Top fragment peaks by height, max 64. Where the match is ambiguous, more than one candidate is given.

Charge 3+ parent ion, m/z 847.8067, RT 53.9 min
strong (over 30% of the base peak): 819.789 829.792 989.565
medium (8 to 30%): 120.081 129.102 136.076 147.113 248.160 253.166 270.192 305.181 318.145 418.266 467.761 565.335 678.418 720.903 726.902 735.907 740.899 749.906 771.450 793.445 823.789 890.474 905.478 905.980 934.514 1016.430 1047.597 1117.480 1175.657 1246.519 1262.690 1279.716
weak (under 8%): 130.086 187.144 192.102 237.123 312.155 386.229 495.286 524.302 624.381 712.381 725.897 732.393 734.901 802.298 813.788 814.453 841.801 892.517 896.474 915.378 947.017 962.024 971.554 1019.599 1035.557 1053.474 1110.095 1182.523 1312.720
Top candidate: LRPGTVFYLQSK[Hex]PVDIFLGTK
Probability: 90%
Lower-ranked matches: none
Calculated monoisotopic mass: 2540.3890 Da
Mass error: +3.6 ppm
Matched intensity: 53%
Cleavages seen: 16 of 20
Neutral mass: 2540.398 Da
Order taken from the database: L1-R2, P3-V6
Ion assignments: {"immonium F": 120.081, "y1-H2O": 129.102, "y1-NH3": 130.086, "immonium Y": 136.076, "y1": 147.113, "y2": 248.160, "b2-NH3": 253.166, "b2": 270.192, "y3": 305.181, "internal PVD": 312.155, "b7++": 386.229, "y4": 418.266, "b8++": 467.761, "y9++": 495.286, "b9++": 524.302, "y5": 565.335, "b6": 624.381, "y6": 678.418, "b7": 771.450, "y7": 793.445, "precursor-H2O+++": 841.801, "y8": 892.517, "b8": 934.514, "y9-H2O": 971.554, "y9": 989.565, "a9": 1019.599, "b9": 1047.597, "b10": 1175.657, "b11": 1262.690, "y10": 1279.716}

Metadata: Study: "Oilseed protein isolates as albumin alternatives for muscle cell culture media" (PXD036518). Conditions of this sample: organism: Brassica napus; material: rapeseed protein isolate; extract: alkaline extraction, acid precipitation, soluble at pH 7.2, ultrafiltration 3 kDa. The protein sample was treated with trypsin for digestion. Peptides were fragmented with HCD and the spectra were recorded on Orbitrap Exploris 480.